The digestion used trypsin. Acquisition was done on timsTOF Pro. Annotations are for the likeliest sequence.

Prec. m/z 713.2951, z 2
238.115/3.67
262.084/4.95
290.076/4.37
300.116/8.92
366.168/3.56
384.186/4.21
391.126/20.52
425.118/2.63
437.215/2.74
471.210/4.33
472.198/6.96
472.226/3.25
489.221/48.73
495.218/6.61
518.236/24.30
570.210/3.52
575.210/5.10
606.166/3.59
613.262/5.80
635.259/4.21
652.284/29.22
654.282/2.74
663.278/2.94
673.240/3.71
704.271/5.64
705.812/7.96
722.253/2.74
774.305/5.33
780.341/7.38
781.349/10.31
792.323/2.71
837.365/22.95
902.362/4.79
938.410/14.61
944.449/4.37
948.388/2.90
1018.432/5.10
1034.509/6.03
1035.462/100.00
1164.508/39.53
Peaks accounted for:
y4	489.221
y5	652.284
y6	780.341
y7	837.365
y8	938.410
y9	1035.462
y9++	518.236
y10	1164.508
b2	262.084
b3	391.126
b7	774.305
y4-H2O	471.210
y4-NH3	472.198
y5-NH3	635.259
y9-NH3	1018.432
internal PTGQ	384.186
Candidate peptides:
1) TC(+57.02)EPTGQYPC(+57.02)GR - 99%
Monoisotopic mass: 1424.5813 Da
Intensity explained: 76%
Backbone bonds with an ion: 7 of 11
Observed mass: 1424.576 Da